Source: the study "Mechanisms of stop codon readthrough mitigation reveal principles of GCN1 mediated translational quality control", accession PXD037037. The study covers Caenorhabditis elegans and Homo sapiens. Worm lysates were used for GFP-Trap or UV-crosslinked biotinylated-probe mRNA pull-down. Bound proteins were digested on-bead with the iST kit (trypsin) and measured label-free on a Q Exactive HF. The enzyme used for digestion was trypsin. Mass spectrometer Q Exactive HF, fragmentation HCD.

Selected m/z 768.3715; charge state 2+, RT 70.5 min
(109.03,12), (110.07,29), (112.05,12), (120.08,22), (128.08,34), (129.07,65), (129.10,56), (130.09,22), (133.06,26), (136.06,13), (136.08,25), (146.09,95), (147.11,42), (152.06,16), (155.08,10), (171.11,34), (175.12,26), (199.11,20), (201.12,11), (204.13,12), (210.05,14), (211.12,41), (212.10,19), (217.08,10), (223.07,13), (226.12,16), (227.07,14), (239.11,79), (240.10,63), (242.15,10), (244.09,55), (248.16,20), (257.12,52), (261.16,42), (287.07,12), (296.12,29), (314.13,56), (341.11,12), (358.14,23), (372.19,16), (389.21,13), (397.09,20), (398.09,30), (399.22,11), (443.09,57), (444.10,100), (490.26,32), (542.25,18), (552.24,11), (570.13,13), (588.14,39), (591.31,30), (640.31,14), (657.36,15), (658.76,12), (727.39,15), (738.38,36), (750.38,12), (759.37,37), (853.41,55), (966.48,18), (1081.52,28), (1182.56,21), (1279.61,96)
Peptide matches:
1. QQPTDIDFTTQGGK - 0.99
Mods: none
Calculated mass: 1534.7264 Da
Explained intensity: 46%
Bond coverage: 11 of 13
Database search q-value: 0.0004
Species: Caenorhabditis elegans
Observed mass: 1534.728 Da
Termini: one end was not made by the enzyme
Stretches of unproven order: D5-I6
Matched peaks: 120.08 = Imm-F | 129.10 = y1-H2O+ | 130.09 = y1-NH3+ | 147.11 = y1+ | 204.13 = y2+ | 239.11 = b2-H2O+ | 240.10 = b2-NH3+ | 257.12 = b2+ | 261.16 = y3+ | 296.12 = internal-PTD-H2O | 314.13 = internal-PTD | 372.19 = y4-NH3+ | 389.21 = y4+ | 490.26 = y5+ | 542.25 = internal-PTDID | 552.24 = b5-H2O+ | 591.31 = y6+ | 640.31 = y12++ | 738.38 = y7+ | 759.37 = p-H2O++ | 853.41 = y8+ | 1081.52 = y10+ | 1182.56 = y11+ | 1279.61 = y12+